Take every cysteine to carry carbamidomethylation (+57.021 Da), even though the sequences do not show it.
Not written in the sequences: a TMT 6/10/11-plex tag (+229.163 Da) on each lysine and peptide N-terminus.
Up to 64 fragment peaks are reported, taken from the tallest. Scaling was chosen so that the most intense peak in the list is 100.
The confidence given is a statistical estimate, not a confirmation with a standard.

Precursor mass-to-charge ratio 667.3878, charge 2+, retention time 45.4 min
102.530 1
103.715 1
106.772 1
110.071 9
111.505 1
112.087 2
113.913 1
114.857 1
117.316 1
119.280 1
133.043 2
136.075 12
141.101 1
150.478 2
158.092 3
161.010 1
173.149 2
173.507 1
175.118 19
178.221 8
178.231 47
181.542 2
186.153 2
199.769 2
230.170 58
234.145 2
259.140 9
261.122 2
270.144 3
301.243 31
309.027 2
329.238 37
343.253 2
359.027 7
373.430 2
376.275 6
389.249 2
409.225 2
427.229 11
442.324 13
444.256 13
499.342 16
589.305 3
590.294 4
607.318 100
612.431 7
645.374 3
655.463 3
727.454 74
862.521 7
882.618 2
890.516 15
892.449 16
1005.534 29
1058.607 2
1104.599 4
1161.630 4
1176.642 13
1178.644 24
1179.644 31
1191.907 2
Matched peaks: 175.118: y1 +R; 444.256: y4 +PAT; 607.318: y5 +Y; 892.449: y8 +GID; 1005.534: y9 +L; 329.238: b1 +V; 442.324: b2 +L; 499.342: b3 +G; 612.431: b4 +I; 727.454: b5 +D; 890.516: b6 +Y; 1058.607: b8 +PA; 158.092: y1-NH3; 259.140: y2-NH3; 427.229: y4-NH3; 589.305: y5-H2O; 590.294: y5-NH3; 301.243: a1; 862.521: a6; 261.122: internal-YP; 270.144: internal-PAT; 112.087: imm. R-NH3; 136.075: imm. Y; 230.170: intact tag
First choice: VLGIDYPATR (confidence 0.99)
Mods: only the fixed ones | Molecular formula: C58[13C]4H101N14[15N]O17 | Calculated monoisotopic mass: 1332.7604 Da | Intensity explained: 71% | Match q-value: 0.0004 | Source protein: Inter alpha-trypsin inhibitor, heavy chain 4 (Itih4, F7EYF5) | Protein positions: 902-911 | Protein's organism: Rattus norvegicus | Order not fixed by the main ion series: P7-A8

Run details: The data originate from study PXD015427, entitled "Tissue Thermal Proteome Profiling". organism=Rattus norvegicus. Peptides were produced with trypsin as the protease. The fragmentation method was HCD, and the measurements were made on Q Exactive.